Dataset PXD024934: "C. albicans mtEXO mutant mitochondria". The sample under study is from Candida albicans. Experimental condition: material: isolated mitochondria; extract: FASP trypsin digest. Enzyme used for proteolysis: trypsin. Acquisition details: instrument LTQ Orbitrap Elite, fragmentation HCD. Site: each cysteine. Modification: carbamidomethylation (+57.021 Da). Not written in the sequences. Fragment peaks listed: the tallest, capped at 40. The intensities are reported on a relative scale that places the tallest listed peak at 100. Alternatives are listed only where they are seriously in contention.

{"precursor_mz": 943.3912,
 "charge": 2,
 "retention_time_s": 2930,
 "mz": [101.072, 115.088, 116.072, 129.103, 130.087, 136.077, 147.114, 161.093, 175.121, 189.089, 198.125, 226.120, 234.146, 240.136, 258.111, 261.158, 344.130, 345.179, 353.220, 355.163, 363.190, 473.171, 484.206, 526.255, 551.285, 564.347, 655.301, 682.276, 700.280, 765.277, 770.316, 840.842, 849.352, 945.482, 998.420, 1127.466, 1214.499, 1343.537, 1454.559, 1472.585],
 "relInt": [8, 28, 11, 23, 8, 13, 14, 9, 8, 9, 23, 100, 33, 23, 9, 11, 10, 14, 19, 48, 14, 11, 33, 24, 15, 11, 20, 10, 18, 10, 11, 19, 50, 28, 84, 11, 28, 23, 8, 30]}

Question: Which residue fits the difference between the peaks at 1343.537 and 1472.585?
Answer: That is a gap of 129.048, so it matches glutamate (E) (residue mass 129.043).

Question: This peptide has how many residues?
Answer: It contains 16 residues.

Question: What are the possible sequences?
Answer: STPQEESEPMDEYESK
Confidence in the match: secure
Other contenders: n/a

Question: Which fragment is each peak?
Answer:
101.072 → imm(Q)
129.103 → y1-H2O
130.087 → y1-NH3
136.077 → imm(Y)
147.114 → y1
161.093 → a2
189.089 → b2
198.125 → internal-PQ-CO
226.120 → internal-PQ
234.146 → y2
258.111 → internal-QE
344.130 → internal-PMD
345.179 → y3-H2O
355.163 → internal-PQE
363.190 → y3
473.171 → internal-EPMD
484.206 → internal-PQEE
526.255 → y4
655.301 → y5
700.280 → internal-PQEESE
765.277 → internal-PMDEYE
840.842 → y14-NH3++
849.352 → y14++
998.420 → y8
1127.466 → y9
1214.499 → y10
1343.537 → y11
1472.585 → y12